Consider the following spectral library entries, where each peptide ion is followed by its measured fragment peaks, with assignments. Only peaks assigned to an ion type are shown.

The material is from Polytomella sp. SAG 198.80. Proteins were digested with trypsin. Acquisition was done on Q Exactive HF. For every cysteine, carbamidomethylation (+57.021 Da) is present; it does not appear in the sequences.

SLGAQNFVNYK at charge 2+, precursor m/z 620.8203
101.071 2 immonium Q
120.081 1 immonium F
136.076 1 immonium Y
147.113 2 y1
171.113 1 int. LG
173.129 35 a2
200.103 1 int. AQ
201.123 9 b2
214.119 1 int. VN
240.135 2 b3-H2O
243.109 2 int. QN
258.145 15 b3
262.119 3 int. NF
301.186 2 a4
310.176 10 y2
329.181 2 b4
361.188 6 int. NFV
371.166 4 int. GAQN
390.179 3 int. QNF
407.193 9 y3-NH3
424.219 35 y3
439.228 3 b5-H2O
506.264 2 y4-NH3
523.288 18 y4
670.360 25 y5
767.370 9 y6-NH3
784.398 39 y6
895.432 43 y7-NH3
912.460 33 y7
1040.519 100 y9
Probability: 99%

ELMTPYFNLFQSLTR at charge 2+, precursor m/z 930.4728
215.139 2 a2
243.134 2 b2
356.163 1 b3-H2O
604.340 2 y5
635.317 2 int. PYFNL
693.369 2 y11++
751.411 6 y6
864.495 4 y7
978.535 12 y8
1125.602 17 y9
1288.663 13 y10
1368.680 5 y11-NH3
1385.720 100 y11
1486.760 14 y12
1617.787 7 y13
Probability: 99%

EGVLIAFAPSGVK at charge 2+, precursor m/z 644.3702
120.081 3 immonium F
129.102 4 y1-H2O
147.113 2 y1
187.071 6 b2
258.145 3 a3
268.129 3 b3-H2O
286.139 17 b3
303.204 2 y3
341.183 7 int. PSGV
381.212 5 b4-H2O
399.223 7 b4
469.279 3 y5-H2O
487.287 58 y5
558.324 26 y6
705.394 32 y7
776.430 100 y8
889.512 52 y9
1002.598 17 y10
Probability: 99%

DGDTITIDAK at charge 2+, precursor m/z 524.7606
129.102 21 y1-H2O
147.113 14 y1
173.056 11 b2
218.150 23 y2
288.083 11 b3
333.176 25 y3
371.120 18 b4-H2O
389.128 12 b4
446.259 14 y4
547.309 100 y5
660.396 46 y6
761.444 40 y7
Probability: 99%

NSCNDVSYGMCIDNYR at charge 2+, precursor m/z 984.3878
362.113 1 b3
390.107 4 int. CND
452.225 7 y3
459.128 1 b4-NH3
477.140 2 int. SCND
567.254 4 y4
574.159 3 b5-NH3
591.179 2 b5
673.227 1 b6-NH3
680.335 3 y5
840.367 10 y6
971.407 6 y7
1028.427 47 y8
1191.490 36 y9
1260.512 6 y10-H2O
1278.522 100 y10
1377.597 24 y11
1492.629 11 y12
1606.657 14 y13
Probability: 99%

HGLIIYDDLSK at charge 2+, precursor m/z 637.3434
110.072 24 immonium H
129.103 26 y1-H2O
130.087 11 y1-NH3
136.076 20 immonium Y
147.113 24 y1
195.088 34 b2
201.123 6 int. LS
216.134 6 y2-H2O
229.119 5 int. DL
234.145 27 y2
284.198 10 int. GLI
290.162 33 b3-H2O
308.172 47 b3
344.147 5 int. DDL
347.229 23 y3
393.260 16 a4
394.124 16 int. YDD
421.256 60 b4
444.247 5 y4-H2O
462.255 41 y4
506.343 11 a5
507.212 9 int. IYDD
534.339 46 b5
559.277 8 y5-H2O
577.285 71 y5
669.411 11 a6
697.401 18 b6
722.336 13 y6-H2O
740.345 96 y6
853.430 84 y7
927.452 100 b8
1079.596 33 y9
1136.612 53 y10
Probability: 99%